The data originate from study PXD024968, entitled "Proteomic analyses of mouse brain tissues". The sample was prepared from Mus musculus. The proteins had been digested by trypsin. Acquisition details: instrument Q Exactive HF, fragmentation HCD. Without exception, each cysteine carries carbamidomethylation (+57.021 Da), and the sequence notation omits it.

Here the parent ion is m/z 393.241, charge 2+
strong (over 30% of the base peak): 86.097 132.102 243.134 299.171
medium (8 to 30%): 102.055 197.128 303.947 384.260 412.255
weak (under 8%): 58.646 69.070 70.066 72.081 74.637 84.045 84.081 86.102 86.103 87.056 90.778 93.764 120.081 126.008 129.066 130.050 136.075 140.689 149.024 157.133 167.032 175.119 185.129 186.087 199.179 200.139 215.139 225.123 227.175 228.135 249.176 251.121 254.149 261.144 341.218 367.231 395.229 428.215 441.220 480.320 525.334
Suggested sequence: LANLIEI, 0.95
Mods: none | Bond coverage: 5 of 6 | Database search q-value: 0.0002 | Neutral mass: 784.467 Da | Order taken from the database: L1-A2
Peak annotations: imm(L/I) 86.097, b3 299.171, y1 132.102, y2-H2O 243.134, a4 384.260, b4 412.255, imm(E) 102.055, imm(N) 87.056, internal NL-CO 200.139, internal NL 228.135, imm(E-H2O) 84.045, b2 185.129, internal NLI 341.218, internal LI 227.175, internal AN 186.087, b4-NH3 395.229, y2 261.144, a2 157.133, b5 525.334, internal LI-CO 199.179